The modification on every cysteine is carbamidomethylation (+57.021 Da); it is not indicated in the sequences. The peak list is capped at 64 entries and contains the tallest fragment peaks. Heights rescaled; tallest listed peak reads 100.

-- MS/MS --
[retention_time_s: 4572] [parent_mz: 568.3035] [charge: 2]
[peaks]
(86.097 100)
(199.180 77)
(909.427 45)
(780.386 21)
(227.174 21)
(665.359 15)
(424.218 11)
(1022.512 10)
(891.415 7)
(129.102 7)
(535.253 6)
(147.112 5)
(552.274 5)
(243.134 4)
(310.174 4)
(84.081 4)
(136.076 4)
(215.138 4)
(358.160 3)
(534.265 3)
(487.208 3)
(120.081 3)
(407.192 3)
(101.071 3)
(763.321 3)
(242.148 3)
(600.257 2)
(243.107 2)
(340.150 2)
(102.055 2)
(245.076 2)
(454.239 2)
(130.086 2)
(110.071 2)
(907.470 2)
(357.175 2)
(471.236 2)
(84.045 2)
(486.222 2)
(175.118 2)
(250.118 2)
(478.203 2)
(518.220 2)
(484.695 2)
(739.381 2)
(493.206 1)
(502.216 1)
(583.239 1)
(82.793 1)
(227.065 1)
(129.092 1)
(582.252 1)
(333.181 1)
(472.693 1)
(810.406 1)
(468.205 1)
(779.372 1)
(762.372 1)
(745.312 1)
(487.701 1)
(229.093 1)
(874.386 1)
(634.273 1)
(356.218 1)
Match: LLEDLQNYK, 99%
Mods: none
Calculated mass: 1134.5921 Da
Precursor mass error: +0.3 ppm
Share of listed intensity explained: 89%
Bonds covered: 8 of 8
From protein: YugK (BATR1942_13525, A0ABM5M0D3)
Position in protein: 231-239
Species: Bacillus atrophaeus
Fragment ions: immonium E-H2O 84.045; immonium K-NH3 84.081; immonium L/I 86.097; immonium Q 101.071; immonium E 102.055; y1-H2O 129.102; y1-NH3 130.086; immonium Y 136.076; y1 147.112; a2 199.180; internal LE-CO 215.138; internal ED-H2O 227.065; b2 227.174; internal LQ 242.148; internal QN 243.107; internal LE 243.134; internal ED 245.076; y2 310.174; y5++ 333.181; internal LED-H2O 340.150; b3 356.218; internal DLQ 357.175; internal LED 358.160; y3-NH3 407.192; y3 424.218; y4-H2O 534.265; y4-NH3 535.253; y4 552.274; y5 665.359; y6-H2O 762.372; y6 780.386; y7-H2O 891.415; y7 909.427; y8 1022.512

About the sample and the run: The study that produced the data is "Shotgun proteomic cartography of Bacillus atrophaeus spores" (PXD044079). The sample analysed here came from Bacillus atrophaeus ATCC 9372. Conditions of this sample: strain: ATCC 9372; material: spores; extract: SDS-PAGE single band, trypsin digest. Protease for the digest: trypsin. Acquisition instrument: Q Exactive HF.